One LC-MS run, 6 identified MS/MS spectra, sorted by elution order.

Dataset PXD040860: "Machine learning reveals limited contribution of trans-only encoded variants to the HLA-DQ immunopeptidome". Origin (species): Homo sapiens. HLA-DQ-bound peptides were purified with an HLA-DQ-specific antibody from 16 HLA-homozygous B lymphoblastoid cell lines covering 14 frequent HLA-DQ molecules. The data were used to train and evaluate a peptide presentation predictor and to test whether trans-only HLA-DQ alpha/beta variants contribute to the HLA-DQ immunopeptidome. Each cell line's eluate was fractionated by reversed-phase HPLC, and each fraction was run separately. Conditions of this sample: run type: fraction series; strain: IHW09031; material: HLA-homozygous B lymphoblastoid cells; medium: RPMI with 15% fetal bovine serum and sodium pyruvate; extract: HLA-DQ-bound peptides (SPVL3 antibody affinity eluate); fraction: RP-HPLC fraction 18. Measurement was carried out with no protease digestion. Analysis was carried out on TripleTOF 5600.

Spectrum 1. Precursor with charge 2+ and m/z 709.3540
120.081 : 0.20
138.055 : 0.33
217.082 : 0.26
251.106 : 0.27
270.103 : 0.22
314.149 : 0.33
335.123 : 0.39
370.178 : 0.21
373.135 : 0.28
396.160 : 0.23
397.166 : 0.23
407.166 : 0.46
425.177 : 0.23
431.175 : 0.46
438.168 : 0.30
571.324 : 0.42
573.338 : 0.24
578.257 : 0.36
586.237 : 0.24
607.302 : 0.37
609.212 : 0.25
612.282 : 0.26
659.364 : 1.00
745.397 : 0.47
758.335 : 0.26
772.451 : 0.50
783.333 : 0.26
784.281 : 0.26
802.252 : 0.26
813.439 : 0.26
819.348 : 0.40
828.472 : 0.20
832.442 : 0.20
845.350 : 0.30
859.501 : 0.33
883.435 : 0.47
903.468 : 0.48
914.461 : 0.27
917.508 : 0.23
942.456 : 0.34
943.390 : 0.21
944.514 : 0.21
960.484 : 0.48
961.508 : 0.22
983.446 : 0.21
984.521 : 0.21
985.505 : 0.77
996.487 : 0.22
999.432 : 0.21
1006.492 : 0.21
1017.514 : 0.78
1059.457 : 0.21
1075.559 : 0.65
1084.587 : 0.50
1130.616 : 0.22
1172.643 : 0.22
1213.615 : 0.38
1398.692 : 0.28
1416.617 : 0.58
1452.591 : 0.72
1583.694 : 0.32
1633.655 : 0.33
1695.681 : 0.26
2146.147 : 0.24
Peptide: TDALNATRAAVEEG (almost certain)
Elemental formula: C57H96N18O24
Mass error: +6.3 ppm
Intensity explained: 20%
Fragment assignments: 832.442 = y8 | 903.468 = y9 | 1017.514 = y10 | 1130.616 = y11 | 217.082 = b2 | 914.461 = b9 | 985.505 = b10 | 1084.587 = b11 | 1213.615 = b12 | 607.302 = b12²⁺ | 270.103 = b3-H2O

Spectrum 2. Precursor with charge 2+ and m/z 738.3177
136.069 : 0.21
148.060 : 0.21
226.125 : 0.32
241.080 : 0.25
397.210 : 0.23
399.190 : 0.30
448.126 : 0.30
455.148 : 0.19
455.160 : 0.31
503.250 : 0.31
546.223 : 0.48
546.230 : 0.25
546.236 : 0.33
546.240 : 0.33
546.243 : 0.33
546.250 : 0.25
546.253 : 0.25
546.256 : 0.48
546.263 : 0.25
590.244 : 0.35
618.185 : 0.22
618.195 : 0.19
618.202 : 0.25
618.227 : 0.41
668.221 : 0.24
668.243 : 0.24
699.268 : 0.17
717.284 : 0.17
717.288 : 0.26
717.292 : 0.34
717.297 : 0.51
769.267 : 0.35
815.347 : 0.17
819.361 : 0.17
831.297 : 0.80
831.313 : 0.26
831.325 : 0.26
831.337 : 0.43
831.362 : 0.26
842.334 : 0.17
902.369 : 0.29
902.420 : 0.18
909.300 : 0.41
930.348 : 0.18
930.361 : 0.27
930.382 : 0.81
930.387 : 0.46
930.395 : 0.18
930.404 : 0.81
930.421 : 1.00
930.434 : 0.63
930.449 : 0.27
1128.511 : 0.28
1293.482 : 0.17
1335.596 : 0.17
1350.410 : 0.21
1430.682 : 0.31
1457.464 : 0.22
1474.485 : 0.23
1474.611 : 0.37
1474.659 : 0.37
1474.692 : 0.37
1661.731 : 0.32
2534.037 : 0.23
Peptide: DSHDYVNVPTAEE (highly likely)
Elemental formula: C62H90N16O26
Mass error: -0.3 ppm
Intensity explained: 7%
Fragment assignments: 148.060 = y1 | 546.240 = y5 | 455.148 = b4 | 717.284 = b6 | 831.325 = b7 | 930.395 = b8 | 699.268 = b6-H2O

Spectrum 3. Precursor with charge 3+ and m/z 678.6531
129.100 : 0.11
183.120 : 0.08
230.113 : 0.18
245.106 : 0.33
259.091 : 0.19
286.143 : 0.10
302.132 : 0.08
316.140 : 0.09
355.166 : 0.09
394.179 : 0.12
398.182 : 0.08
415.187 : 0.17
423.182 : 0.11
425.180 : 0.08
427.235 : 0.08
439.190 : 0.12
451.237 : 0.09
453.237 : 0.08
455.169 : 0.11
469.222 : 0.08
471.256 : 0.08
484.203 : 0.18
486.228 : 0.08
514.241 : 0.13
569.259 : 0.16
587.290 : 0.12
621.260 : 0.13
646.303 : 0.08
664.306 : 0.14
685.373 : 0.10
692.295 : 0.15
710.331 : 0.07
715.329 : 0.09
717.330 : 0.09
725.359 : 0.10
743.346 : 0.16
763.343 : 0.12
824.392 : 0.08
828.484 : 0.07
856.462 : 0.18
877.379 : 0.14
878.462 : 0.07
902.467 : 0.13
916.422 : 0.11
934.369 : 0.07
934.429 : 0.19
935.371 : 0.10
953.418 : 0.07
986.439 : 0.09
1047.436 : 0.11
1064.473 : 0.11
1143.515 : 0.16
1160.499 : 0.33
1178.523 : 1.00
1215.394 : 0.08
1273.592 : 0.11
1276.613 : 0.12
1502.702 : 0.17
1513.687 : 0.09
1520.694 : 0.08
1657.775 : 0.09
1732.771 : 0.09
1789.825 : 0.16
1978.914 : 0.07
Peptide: GVEEVTQIPQEEHAANGPE (almost certain)
Elemental formula: C85H132N24O34
Mass error: +1.8 ppm
Intensity explained: 57%
Fragment assignments: 245.106 = y2 | 302.132 = y3 | 953.418 = y9 | 1178.523 = y11 | 646.303 = y12²⁺ | 710.331 = y13²⁺ | 1520.694 = y14 | 286.143 = b3 | 415.187 = b4 | 514.241 = b5 | 743.346 = b7 | 856.462 = b8 | 1732.771 = b16 | 1789.825 = b17 | 398.182 = y4-H2O | 469.222 = y5-H2O | 935.371 = y9-H2O | 1160.499 = y11-H2O | 1273.592 = y12-H2O | 1502.702 = y14-H2O | 725.359 = b7-H2O | 129.100 = a2 | 230.113 = int. TQ | 259.091 = int. EE | 355.166 = int. PQE | 394.179 = int. HAAN | 484.203 = int. PQEE | 621.260 = int. PQEEH | 692.295 = int. PQEEHA

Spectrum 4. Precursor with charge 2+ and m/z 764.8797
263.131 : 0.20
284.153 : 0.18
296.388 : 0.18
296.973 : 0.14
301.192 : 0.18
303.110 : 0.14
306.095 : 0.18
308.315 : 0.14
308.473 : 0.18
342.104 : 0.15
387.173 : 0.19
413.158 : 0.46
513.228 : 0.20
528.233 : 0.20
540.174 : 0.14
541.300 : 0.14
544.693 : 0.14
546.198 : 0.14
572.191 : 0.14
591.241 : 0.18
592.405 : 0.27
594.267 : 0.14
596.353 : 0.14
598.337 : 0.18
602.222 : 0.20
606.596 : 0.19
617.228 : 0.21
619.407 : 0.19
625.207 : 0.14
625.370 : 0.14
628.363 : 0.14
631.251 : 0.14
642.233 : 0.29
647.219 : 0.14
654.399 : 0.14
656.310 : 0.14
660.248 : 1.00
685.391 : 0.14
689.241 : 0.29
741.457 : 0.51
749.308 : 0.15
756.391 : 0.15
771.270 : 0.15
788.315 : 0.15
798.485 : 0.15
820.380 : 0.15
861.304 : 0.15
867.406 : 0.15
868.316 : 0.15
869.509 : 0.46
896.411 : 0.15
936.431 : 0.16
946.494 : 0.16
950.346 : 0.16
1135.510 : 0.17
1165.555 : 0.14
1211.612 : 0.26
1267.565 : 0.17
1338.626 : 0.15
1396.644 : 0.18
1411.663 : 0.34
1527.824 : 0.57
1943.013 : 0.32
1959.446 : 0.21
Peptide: KLTDVAIGAPGEEDN (highly likely)
Elemental formula: C64H105N17O26
Mass error: +2.1 ppm
Intensity explained: 24%
Fragment assignments: 660.248 = y6 | 788.315 = y8 | 628.363 = b6 | 741.457 = b7 | 798.485 = b8 | 869.509 = b9 | 1396.644 = b14 | 642.233 = y6-H2O | 771.270 = y8-NH3 | 756.391 = p-NH3²⁺

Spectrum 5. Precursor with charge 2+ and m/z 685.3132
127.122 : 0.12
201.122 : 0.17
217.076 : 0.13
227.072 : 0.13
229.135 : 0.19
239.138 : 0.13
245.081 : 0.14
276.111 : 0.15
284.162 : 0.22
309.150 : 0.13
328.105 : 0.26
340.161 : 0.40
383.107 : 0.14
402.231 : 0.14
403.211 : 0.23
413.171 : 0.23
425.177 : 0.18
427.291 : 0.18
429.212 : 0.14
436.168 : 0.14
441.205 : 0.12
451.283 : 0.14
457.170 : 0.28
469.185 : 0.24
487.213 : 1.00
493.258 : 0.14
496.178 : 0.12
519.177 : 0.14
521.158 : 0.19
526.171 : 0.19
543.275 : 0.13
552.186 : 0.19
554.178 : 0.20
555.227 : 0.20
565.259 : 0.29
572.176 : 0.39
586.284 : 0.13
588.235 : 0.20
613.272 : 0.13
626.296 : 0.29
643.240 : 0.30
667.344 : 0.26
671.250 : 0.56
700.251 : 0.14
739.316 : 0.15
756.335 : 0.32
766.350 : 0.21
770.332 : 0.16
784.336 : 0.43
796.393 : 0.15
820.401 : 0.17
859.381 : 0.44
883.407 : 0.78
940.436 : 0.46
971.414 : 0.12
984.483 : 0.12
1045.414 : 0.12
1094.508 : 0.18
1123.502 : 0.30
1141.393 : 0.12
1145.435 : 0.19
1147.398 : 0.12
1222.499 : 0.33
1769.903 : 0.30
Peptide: LPDDEDVVGPGQE (highly likely)
Elemental formula: C57H88N14O25
Mass error: +5.4 ppm
Intensity explained: 38%
Fragment assignments: 276.111 = y2 | 487.213 = y5 | 586.284 = y6 | 441.205 = b4 | 784.336 = b7 | 883.407 = b8 | 940.436 = b9 | 1094.508 = b11 | 413.171 = y4-NH3 | 667.344 = y7-H2O | 766.350 = b7-H2O | 756.335 = a7 | 340.161 = int. GPGQ | 572.176 = int. PDDED | 671.250 = int. PDDEDV

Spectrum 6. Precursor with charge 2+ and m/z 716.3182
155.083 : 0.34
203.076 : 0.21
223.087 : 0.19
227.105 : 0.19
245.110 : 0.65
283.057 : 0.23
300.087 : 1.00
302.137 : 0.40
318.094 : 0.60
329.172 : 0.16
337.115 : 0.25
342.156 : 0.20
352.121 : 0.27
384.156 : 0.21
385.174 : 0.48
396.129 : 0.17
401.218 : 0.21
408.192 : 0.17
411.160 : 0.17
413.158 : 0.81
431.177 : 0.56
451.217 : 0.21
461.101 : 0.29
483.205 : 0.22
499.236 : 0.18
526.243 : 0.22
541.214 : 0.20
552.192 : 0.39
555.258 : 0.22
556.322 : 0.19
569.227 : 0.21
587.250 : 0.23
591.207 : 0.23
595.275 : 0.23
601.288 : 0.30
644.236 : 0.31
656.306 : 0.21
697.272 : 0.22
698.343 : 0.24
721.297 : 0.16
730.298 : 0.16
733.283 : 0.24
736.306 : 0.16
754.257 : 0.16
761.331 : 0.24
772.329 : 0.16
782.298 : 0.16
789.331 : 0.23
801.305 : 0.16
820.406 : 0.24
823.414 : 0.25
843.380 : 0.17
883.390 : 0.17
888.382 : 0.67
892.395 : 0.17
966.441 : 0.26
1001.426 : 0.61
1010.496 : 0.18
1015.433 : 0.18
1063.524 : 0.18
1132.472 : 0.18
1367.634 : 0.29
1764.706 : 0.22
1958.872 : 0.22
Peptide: DDSLIGGNASAEGPE (almost certain)
Elemental formula: C57H90N16O27
Mass error: +4.0 ppm
Intensity explained: 36%
Fragment assignments: 245.110 = y2 | 302.137 = y3 | 888.382 = y10 | 318.094 = b3 | 431.177 = b4 | 601.288 = b6 | 772.329 = b8 | 843.380 = b9 | 1001.426 = b11 | 227.105 = y2-H2O | 300.087 = b3-H2O | 413.158 = b4-H2O | 526.243 = b5-H2O